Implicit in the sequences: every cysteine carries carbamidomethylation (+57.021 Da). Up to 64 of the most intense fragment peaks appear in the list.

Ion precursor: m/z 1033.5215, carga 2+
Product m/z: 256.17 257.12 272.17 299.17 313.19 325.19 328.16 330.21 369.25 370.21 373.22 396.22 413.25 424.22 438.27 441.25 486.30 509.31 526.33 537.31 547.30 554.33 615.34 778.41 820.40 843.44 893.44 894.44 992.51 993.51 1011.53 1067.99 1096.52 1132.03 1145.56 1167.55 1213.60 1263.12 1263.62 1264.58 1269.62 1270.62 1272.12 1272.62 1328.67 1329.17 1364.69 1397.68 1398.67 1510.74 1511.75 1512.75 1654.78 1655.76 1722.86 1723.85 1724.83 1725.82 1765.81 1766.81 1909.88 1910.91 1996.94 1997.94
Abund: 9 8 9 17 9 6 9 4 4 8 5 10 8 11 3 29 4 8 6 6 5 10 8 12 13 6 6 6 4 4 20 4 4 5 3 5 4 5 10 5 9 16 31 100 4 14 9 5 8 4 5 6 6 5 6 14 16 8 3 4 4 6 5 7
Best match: LAQVGN[+0.9840]GDEGLPAPMPELTR
Conf.: 0.50
Could also be: LAQVGNGDEGLPAPMPELTR as its M+1 isotope (confidence 0.10)
Deamidation and a 13C precursor both add about 1 Da.
Peak identities for the first candidate: [(615.34, "y5+"), (843.44, "y7+"), (1011.53, "y9+"), (1654.78, "y16+"), (313.19, "b3+"), (993.51, "y9-H2O+")]

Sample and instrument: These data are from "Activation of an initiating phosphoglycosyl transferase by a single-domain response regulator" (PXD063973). Sampled organism(s): Myxococcus xanthus DK 1622. The sample: strain: DK1622 background; material: cells. Protease used: trypsin. Tandem mass spectra were obtained on Orbitrap Exploris 480 by means of HCD fragmentation.